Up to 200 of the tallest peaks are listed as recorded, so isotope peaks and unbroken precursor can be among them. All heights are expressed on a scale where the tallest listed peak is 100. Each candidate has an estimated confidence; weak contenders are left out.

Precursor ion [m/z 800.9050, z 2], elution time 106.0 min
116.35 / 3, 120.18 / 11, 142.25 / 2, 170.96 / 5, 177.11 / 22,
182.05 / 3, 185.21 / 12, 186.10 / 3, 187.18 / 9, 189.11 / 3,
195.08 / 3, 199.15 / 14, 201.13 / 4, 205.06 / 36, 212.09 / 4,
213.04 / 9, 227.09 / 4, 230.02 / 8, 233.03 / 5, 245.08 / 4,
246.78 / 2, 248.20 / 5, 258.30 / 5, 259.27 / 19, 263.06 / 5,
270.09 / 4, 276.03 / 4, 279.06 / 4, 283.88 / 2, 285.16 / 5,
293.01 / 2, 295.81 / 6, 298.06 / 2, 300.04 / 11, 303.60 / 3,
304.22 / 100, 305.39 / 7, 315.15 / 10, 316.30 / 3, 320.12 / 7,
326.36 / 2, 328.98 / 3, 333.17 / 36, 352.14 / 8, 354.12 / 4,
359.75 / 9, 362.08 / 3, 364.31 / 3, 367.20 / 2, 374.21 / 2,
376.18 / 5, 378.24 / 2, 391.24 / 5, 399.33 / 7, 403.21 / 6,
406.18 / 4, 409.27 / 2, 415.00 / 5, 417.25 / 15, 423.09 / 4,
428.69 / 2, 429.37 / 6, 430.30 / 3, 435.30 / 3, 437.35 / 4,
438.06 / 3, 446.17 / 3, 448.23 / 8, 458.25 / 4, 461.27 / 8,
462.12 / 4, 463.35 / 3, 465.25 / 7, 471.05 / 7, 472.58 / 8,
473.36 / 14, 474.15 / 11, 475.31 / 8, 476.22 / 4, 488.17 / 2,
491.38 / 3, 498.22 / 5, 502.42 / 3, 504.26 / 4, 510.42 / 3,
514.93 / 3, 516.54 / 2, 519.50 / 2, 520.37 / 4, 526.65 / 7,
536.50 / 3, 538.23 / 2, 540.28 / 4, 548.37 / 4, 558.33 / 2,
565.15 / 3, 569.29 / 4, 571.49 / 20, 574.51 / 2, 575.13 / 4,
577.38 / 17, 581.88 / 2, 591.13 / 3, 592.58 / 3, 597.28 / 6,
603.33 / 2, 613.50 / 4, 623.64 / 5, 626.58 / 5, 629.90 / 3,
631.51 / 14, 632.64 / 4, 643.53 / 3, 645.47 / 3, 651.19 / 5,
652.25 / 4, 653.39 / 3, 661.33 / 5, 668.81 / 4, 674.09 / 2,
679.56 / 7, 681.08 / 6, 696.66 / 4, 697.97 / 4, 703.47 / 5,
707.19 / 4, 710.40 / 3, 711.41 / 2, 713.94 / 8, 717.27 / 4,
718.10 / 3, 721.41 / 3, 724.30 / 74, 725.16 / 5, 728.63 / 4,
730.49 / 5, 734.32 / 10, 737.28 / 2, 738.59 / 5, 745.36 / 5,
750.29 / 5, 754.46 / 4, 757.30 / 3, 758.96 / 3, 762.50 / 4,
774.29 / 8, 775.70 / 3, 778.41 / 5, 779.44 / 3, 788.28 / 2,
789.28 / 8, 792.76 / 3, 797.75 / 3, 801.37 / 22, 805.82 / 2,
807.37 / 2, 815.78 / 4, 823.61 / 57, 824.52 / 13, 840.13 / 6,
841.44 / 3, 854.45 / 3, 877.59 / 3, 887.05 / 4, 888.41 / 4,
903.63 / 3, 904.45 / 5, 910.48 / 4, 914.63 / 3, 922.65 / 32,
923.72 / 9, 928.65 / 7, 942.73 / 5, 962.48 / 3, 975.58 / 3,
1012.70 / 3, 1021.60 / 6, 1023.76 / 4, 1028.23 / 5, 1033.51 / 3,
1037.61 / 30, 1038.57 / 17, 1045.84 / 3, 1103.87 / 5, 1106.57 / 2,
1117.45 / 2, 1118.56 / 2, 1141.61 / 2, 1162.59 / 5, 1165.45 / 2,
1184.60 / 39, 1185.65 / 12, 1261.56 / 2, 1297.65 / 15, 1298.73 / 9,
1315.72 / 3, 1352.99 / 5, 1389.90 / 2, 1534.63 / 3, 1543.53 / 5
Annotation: 304.22 is b3, 724.30 is y6, 823.61 is y7, 1184.60 is y10, 333.17 is y3, 205.06 is b2, 922.65 is y8, 1037.61 is y9, 177.11 is a2, 259.27 is y2-NH3, 1038.57 is y9 M+1, 577.38 is y5, 417.25 is b4, 1297.65 is y11, 824.52 is y7 M+1, 1185.65 is y10 M+1, 120.18 is imm. F, 315.15 is y3-H2O, 923.72 is y8 M+1, 1298.73 is y11 M+1, 187.18 is b2-H2O, 448.23 is y4, 399.33 is b4-H2O, 725.16 is y6 M+1, 778.41 is b7, 661.33 is b6-H2O, 877.59 is b8, 779.44 is b7 M+1
Likeliest peptide: GFVLFDVVFEDGTR
Conf.: 99%
Other possibilities: none found
Chemical formula: C75H109N17O22
Theoretical neutral mass: 1599.7933 Da
Precursor mass error: +1.3 ppm
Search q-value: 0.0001
Source protein: Uncharacterized protein (BK022_07870, A0A1S1P7I6)
Measured neutral mass: 1599.795 Da

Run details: Biological source: Methylorubrum extorquens PA1. Recorded for this sample: strain: PA1; material: bacterial cells. enzyme=trypsin. The fragmentation method was HCD, and the measurements were made on Orbitrap Fusion. MS2 resolution: low (0.5 m/z tolerance).